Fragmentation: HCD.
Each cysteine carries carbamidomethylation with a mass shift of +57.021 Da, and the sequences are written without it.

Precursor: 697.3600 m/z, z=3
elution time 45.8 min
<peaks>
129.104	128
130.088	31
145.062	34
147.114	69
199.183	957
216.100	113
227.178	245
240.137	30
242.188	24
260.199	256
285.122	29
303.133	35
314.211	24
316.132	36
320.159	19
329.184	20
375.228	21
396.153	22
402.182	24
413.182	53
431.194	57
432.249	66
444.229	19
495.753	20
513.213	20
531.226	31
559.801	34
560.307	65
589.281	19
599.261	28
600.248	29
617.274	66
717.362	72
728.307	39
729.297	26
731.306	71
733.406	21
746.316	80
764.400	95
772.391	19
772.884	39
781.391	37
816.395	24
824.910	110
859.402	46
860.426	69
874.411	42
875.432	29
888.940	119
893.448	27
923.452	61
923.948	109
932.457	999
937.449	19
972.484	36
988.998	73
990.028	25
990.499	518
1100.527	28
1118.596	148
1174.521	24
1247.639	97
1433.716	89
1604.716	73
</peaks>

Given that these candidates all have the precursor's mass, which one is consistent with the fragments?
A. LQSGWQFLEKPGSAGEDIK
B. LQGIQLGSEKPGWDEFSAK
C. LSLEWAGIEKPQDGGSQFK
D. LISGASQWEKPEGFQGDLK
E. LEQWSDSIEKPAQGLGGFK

Which one? D, LISGASQWEKPEGFQGDLK. Matched ions (b and y): 6 for A, 4 for B, 5 for C, 23 for D and 4 for E.

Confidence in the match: very high, 99%
Ion assignments:
m/z 932.457: y17^2
m/z 199.183: a2
m/z 990.499: y9
m/z 260.199: y2
m/z 227.178: b2
m/z 1118.596: y10
m/z 129.104: y1-18
m/z 888.940: y16^2
m/z 216.100: int. SQ
m/z 824.910: y14^2
m/z 923.948: y17-17^2
m/z 1247.639: y11
m/z 764.400: y7
m/z 1433.716: y12
m/z 988.998: y18^2
m/z 717.362: y12^2
m/z 147.114: y1
m/z 860.426: y15^2
m/z 432.249: y4
m/z 560.307: y5
m/z 923.452: y17-18^2
m/z 431.194: int. PEGF
m/z 772.884: y13-17^2
m/z 781.391: y13^2
m/z 316.132: int. WE
m/z 972.484: b9
m/z 303.133: int. SGAS
m/z 145.062: int. SG
m/z 559.801: y10^2
m/z 531.226: int. SQWE
m/z 130.088: y1-17
m/z 875.432: y8-18
m/z 893.448: y8
m/z 242.188: y2-18
m/z 816.395: y14-17^2
m/z 402.182: int. SQW
m/z 314.211: b3
m/z 375.228: y3
m/z 329.184: int. ISGA
m/z 495.753: y9^2
m/z 444.229: int. WEK
m/z 772.391: y13-18^2